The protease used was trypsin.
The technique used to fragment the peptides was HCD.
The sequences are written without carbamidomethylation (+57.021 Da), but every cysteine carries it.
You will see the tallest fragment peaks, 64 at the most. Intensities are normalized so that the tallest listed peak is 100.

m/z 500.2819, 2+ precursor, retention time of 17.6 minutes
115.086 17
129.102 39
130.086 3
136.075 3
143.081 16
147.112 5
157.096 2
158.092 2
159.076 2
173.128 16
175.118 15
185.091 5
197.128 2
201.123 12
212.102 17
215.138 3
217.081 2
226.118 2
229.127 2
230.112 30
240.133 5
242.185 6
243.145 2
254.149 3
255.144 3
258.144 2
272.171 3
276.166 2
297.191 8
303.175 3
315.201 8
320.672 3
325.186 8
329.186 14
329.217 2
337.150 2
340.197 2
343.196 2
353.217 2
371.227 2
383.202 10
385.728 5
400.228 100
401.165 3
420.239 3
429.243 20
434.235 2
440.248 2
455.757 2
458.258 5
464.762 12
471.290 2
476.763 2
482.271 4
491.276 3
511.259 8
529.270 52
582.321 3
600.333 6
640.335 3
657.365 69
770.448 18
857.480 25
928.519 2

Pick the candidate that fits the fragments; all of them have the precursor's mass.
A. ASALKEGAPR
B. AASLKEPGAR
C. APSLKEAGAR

AASLKEPGAR, labeled B. b and y ions with a match: 15 for A, 17 for B and 4 for C.

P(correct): 99%
Peak identities: 115.09 a2, 143.08 b2, 158.09 y1-NH3, 159.08 int(AS), 173.13 int(SL-CO), 175.12 y1, 201.12 int(SL), 212.10 b3-H2O, 226.12 int(PGA), 229.13 y2-NH3, 230.11 b3, 240.13 int(KE-H2O), 242.19 int(LK), 258.14 int(KE), 303.18 y3, 315.20 a4, 320.67 y6-NH3^2, 325.19 b4-H2O, 329.19 y6^2, 329.22 int(SLK), 343.20 b4, 353.22 int(LKE-H2O), 371.23 int(LKE), 383.20 y4-NH3, 385.73 y7^2, 400.23 y4, 420.24 y8-H2O^2, 429.24 y8^2, 455.76 y9-H2O^2, 458.26 int(SLKE), 464.76 y9^2, 471.29 b5, 491.28 p-H2O^2, 511.26 y5-H2O, 529.27 y5, 582.32 b6-H2O, 600.33 b6, 640.34 y6-NH3, 657.37 y6, 770.45 y7, 857.48 y8, 928.52 y9